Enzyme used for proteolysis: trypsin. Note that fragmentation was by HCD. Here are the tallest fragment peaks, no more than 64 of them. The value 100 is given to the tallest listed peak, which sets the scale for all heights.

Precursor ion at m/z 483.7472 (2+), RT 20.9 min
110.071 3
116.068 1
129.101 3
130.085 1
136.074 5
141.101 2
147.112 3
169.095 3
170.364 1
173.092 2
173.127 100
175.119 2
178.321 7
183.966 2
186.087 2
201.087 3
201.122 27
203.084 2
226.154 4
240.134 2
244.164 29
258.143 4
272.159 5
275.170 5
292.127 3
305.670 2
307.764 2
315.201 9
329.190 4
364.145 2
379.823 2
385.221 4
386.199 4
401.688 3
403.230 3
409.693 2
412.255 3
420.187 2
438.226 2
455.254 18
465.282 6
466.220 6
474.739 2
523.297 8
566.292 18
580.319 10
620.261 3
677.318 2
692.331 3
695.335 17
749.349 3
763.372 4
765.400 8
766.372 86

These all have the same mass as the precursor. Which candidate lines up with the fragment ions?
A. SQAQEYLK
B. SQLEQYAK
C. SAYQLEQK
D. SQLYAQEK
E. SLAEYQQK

Selected: E, SLAEYQQK. The b and y ions that match come to 1 for A, 2 for B, 3 for C, 1 for D and 9 for E.

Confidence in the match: 99%
Peaks accounted for: y1 (147.112), y2 (275.170), y3 (403.230), y4 (566.292), y5 (695.335), y6 (766.372), b2 (201.122), b3 (272.159), b6 (692.331), y1-H2O (129.101), y1-NH3 (130.085), y2-NH3 (258.143), y3-H2O (385.221), y3-NH3 (386.199), y5-H2O (677.318), y6-NH3 (749.349), a2 (173.127), a3 (244.164), p-H2O++ (474.739), AE-CO internal (173.092), AE internal (201.087), YQ internal (292.127), YQQ internal (420.187), immonium Y (136.074)